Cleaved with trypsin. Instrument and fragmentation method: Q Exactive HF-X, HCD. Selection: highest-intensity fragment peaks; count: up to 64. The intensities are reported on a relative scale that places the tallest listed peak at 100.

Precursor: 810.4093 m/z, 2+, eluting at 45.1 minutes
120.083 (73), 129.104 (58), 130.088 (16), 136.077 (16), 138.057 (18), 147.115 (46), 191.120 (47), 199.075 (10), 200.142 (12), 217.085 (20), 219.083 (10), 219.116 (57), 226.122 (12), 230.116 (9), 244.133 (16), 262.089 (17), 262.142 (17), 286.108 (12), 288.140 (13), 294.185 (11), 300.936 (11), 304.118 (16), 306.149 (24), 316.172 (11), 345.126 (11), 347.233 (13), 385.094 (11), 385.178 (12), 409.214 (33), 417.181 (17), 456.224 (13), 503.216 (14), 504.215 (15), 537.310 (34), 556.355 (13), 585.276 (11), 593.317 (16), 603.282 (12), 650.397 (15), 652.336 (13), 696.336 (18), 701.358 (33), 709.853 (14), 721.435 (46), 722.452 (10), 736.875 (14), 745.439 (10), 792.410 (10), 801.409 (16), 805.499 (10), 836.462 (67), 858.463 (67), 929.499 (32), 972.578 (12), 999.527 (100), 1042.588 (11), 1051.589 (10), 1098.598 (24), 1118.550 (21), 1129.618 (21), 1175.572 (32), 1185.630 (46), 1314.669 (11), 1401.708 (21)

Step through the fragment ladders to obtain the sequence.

Precursor m/z = 810.4093, charge = 2+, neutral mass = 1618.804 Da.

The y-ion series, read from the C-terminus, with a start of 19.018 (water plus a proton):
y1 147.115: +128.097 = K
y2 262.142: +115.027 = D
y3 409.214: +147.072 = F
y4 537.310: +128.096 = K
y5 650.397: +113.087 = L/I
y6 721.435: +71.038 = A
y7 836.462: +115.027 = tentatively D
y8 999.527: +163.065 = Y
y9 1098.598: +99.071 = V
y10 1185.630: +87.032 = S
y11 1314.669: +129.039 = E
y12 1401.708: +87.039 = S
From the last y ion to the whole peptide (MH+): 218.10 = a gap that could be A + F

b series, N-terminal end first, starting from the mass of a proton (1.007):
b2 219.116: +218.109 = a gap that could be A + F
b3 306.149: +87.033 = S

From these steps alone: [218.109 Da]SESVY[115.027 Da]ALKFDK. Each L may be isoleucine.

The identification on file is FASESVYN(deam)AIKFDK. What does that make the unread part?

Gap 218.109 -> FA (218.106)
Gap 115.027 -> N(deam) (115.027)
Total: 1618.788 Da calculated, 1618.804 Da from the precursor.

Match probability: 99%
Fragment assignments: 147.115 y1 | 262.142 y2 | 409.214 y3 | 537.310 y4 | 650.397 y5 | 721.435 y6 | 836.462 y7 | 999.527 y8 | 1098.598 y9 | 1185.630 y10 | 593.317 y10^2 | 1314.669 y11 | 1401.708 y12 | 701.358 y12^2 | 736.875 y13^2 | 219.116 b2 | 306.149 b3 | 129.104 y1-H2O | 130.088 y1-NH3 | 244.133 y2-H2O | 288.140 b3-H2O | 417.181 b4-H2O | 504.215 b5-H2O | 603.282 b6-H2O | 191.120 a2 | 801.409 precursor-H2O^2 | 199.075 internal SE-H2O | 217.085 internal SE | 286.108 internal SES-H2O | 304.118 internal SES | 120.083 F immonium | 136.077 Y immonium